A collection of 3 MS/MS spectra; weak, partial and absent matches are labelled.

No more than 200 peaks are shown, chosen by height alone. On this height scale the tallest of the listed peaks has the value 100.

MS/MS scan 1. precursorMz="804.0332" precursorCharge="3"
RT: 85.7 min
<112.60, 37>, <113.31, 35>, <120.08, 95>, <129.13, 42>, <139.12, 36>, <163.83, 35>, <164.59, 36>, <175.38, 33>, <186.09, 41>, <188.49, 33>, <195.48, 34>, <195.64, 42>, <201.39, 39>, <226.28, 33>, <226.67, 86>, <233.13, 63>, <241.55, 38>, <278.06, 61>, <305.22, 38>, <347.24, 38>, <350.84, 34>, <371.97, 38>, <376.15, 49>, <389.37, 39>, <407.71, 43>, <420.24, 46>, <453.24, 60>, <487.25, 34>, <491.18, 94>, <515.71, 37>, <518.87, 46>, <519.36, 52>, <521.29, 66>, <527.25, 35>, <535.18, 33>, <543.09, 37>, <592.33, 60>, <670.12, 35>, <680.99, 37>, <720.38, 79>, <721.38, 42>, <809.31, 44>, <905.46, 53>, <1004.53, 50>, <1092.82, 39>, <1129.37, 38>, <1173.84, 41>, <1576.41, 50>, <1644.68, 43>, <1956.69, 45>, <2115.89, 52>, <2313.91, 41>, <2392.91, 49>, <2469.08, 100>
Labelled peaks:
120.08	immonium F
129.13	tag reporter
278.06	y2-H2O
305.22	cleaved tag
420.24	b1
521.29	b2
592.33	b3
720.38	b4
721.38	b4 M+1
905.46	b6
1004.53	b7
Best hit: (tmtpro)-DTAQQGVVNFPYDDFIQC(mmts)
How sure: good
Precursor error: -6.8 ppm; Protein match: Sorcin (SRI, P30626)

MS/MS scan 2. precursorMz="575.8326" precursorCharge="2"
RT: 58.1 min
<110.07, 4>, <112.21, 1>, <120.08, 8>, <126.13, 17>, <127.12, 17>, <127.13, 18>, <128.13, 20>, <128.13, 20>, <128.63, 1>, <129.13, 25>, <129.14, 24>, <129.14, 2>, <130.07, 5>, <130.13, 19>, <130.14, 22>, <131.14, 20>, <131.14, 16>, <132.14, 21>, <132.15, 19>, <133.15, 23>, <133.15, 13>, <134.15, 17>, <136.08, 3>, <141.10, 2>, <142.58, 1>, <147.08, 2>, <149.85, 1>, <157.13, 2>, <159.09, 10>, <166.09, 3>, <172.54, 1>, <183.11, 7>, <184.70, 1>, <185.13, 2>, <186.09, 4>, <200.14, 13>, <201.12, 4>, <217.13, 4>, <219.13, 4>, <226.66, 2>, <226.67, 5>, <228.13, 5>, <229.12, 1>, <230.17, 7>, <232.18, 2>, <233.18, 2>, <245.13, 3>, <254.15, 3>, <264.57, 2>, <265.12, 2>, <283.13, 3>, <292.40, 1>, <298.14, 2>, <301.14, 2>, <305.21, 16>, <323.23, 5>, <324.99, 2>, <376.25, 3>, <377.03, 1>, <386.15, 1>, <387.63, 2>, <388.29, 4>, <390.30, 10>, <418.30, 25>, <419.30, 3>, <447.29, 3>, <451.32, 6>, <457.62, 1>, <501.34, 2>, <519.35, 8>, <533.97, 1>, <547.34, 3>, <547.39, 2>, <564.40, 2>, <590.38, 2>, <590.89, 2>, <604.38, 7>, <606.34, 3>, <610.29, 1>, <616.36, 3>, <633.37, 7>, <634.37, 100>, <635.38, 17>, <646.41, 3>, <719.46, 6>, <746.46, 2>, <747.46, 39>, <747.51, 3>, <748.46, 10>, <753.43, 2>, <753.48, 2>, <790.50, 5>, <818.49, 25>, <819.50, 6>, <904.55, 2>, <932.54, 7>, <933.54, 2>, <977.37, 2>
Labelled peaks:
126.13	tag reporter
127.12	tag reporter
127.13	tag reporter
128.13	tag reporter
128.13	tag reporter
129.13	tag reporter
129.14	tag reporter
129.14	tag reporter
130.13	tag reporter
130.14	tag reporter
131.14	tag reporter
131.14	tag reporter
132.14	tag reporter
132.15	tag reporter
133.15	tag reporter
133.15	tag reporter
134.15	tag reporter
157.13	internal-LA-CO
185.13	internal-LA
186.09	internal-AN
200.14	internal-NL-CO
201.12	y2-H2O
219.13	y2
228.13	internal-NL
229.12	internal-DL
305.21	cleaved tag
390.30	a1
418.30	b1
419.30	b1 M+1
501.34	b2-H2O
519.35	b2
616.36	b3-H2O
634.37	b3
635.38	b3 M+1
719.46	a4
747.46	b4
748.46	b4 M+1
790.50	a5
818.49	b5
819.50	b5 M+1
904.55	a6
932.54	b6
933.54	b6 M+1
Best hit: (tmtpro)-ITDLANLS
How sure: tentative
Runners-up: (tmtpro)-LTDLANLS [tentative]
The sequence fits with Ile and with Leu.

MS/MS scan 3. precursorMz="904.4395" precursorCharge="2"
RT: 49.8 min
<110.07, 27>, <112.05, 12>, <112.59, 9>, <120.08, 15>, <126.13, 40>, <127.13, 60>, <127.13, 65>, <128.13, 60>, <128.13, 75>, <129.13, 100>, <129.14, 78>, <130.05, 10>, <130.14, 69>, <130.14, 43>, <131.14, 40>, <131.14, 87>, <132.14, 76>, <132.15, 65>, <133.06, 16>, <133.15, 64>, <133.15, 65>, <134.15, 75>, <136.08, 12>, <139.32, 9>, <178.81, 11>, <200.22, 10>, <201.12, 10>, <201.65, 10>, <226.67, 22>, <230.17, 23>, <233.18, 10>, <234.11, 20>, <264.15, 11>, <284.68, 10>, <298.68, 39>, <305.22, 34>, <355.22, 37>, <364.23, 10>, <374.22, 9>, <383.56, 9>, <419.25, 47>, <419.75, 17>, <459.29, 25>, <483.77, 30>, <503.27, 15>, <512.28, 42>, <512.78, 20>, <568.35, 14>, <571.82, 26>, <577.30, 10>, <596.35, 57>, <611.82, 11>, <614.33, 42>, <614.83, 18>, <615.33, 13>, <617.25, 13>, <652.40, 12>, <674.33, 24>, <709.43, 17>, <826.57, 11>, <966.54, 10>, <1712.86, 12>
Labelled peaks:
110.07	immonium H
120.08	immonium F
126.13	tag reporter
127.13	tag reporter
127.13	tag reporter
128.13	tag reporter
128.13	tag reporter
129.13	tag reporter
129.14	tag reporter
130.14	tag reporter
130.14	tag reporter
131.14	tag reporter
131.14	tag reporter
132.14	tag reporter
132.15	tag reporter
133.15	tag reporter
133.15	tag reporter
134.15	tag reporter
234.11	y2
305.22	cleaved tag
459.29	b2
503.27	b7-H2O^2
512.28	b7^2
512.78	b7^2 M+1
568.35	a3
577.30	b8-NH3^2
596.35	b3
614.33	b9^2
614.83	b9^2 M+1
615.33	b9^2 M+2
709.43	b4
966.54	b6
Best hit: (tmtpro)-PGHLQEGFGC(mmts)VVTN
How sure: firm
Precursor error: -4.0 ppm; Protein match: SERPINE1 mRNA-binding protein 1 (SERBP1, Q8NC51)

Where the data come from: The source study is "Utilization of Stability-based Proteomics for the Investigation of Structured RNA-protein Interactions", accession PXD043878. Biological source: Homo sapiens. Recorded for this sample: strain: LNCaP; material: nuclear lysate. The sample was digested using trypsin. Instrument used: Orbitrap Exploris 480. Fragmentation used: HCD.